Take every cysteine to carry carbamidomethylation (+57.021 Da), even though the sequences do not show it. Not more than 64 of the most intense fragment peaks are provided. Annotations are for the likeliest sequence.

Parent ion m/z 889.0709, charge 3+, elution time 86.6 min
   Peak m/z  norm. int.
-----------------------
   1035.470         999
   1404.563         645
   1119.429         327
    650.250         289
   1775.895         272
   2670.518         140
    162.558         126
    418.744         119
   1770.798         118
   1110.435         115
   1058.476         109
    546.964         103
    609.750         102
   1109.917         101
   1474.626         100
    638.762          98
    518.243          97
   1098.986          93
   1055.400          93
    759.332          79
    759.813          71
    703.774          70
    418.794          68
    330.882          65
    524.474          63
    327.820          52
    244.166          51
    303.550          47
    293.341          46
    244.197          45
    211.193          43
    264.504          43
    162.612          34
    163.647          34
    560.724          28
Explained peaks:
- y_9+, 1035.470
- y_9++, 518.243
- b_9+, 1119.429
- b_10++, 609.750
- b_12+, 1404.563
- b_13++, 759.332
Ranking:
  DQEHHEDVEVGELLPNEDGTFQK (0.60)
  other (0.40)

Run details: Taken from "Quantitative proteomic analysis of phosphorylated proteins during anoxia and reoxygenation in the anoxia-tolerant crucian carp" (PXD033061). Sample source (organism): Carassius carassius. Conditions of this sample: material: brain; extract: phosphopeptides (TiO2 enrichment). Proteolytic enzyme: trypsin. Acquisition was done on Q Exactive.